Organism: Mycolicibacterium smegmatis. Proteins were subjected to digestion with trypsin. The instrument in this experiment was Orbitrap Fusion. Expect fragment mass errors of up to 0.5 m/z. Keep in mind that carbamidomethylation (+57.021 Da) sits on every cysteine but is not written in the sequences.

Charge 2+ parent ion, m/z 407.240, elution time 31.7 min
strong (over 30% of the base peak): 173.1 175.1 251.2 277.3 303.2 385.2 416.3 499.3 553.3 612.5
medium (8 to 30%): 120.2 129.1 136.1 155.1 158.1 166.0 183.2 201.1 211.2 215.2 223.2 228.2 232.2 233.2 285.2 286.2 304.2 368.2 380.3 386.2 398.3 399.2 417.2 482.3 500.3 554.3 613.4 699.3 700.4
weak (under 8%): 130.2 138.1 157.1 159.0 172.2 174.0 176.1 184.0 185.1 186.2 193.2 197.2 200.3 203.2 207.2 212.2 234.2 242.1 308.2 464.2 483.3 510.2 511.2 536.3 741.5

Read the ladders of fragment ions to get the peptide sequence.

The precursor appears at m/z 407.240 with charge 2+; its neutral mass is 812.465 Da.

Here is the y series, read from the C-terminus and starting from water plus a proton (19.018):
y1 175.1: +156.1 = R
y2 232.2: +57.1 = G
y3 303.2: +71.0 = A
y4 416.3: +113.1 = L/I
y5 553.3: +137.0 = H
y6 700.4: +147.1 = F
Whole peptide (MH+) minus the last y ion: 113.1 = L/I

The peptide that matches is LFHLAGR, with a calculated mass of 812.466 Da. The masses do not tell L from I, so that choice is not read from the ladders.

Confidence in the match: 0.99
Assignments: 416.3: y4, 277.3: y5^2, 175.1: y1, 303.2: y3, 553.3: y5, 233.2: a2, 285.2: y3-H2O, 158.1: y1-NH3, 120.2: imm(F), 700.4: y6, 215.2: y2-NH3, 417.2: y4 M+1, 554.3: y5 M+1, 232.2: y2, 380.3: b3-H2O, 536.3: y5-NH3, 157.1: y1-H2O